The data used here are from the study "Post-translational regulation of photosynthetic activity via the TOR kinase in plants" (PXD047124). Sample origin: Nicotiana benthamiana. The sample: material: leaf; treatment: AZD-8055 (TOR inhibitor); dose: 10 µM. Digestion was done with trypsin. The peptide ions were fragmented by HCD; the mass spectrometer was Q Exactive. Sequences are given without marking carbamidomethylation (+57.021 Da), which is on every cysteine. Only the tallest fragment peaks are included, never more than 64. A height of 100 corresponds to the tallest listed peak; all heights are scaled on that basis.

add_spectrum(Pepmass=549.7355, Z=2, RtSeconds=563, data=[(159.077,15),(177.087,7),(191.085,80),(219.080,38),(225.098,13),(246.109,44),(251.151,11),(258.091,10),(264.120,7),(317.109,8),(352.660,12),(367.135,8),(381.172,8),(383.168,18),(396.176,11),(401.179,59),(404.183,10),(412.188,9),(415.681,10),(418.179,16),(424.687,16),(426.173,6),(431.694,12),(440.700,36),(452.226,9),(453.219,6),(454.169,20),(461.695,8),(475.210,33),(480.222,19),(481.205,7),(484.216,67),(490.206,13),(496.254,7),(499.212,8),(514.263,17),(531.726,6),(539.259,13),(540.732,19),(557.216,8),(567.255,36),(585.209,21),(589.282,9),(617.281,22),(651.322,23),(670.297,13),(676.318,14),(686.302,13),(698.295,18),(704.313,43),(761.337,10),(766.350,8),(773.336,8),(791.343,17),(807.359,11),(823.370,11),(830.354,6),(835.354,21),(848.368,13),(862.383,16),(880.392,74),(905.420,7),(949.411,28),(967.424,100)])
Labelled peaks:
177.087 y2
264.120 y3
401.179 y4
514.263 y5
651.322 y6
766.350 y7
823.370 y8
412.188 y8²⁺
880.392 y9
440.700 y9²⁺
967.424 y10
484.216 y10²⁺
219.080 b2
585.209 b6
698.295 b7
835.354 b8
418.179 b8²⁺
461.695 b9²⁺
490.206 b10²⁺
159.077 y2-H2O
246.109 y3-H2O
383.168 y4-H2O
496.254 y5-H2O
862.383 y9-H2O
431.694 y9-H2O²⁺
949.411 y10-H2O
475.210 y10-H2O²⁺
258.091 b3-H2O
481.205 b10-H2O²⁺
191.085 a2
557.216 a6
670.297 a7
807.359 a8
540.732 p-H2O²⁺
225.098 internal HS
251.151 internal HI
317.109 internal SGGD
367.135 internal GGDH
Leading candidate: MSGGDHIHSGT
Confidence: near certain, 99%
Close rivals: none
Calculated mass: 1097.4560 Da; Mass error: +0.4 ppm; Matched intensity: 72%; Bond coverage: 10 of 10; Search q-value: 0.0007; Order not shown by the fragments: none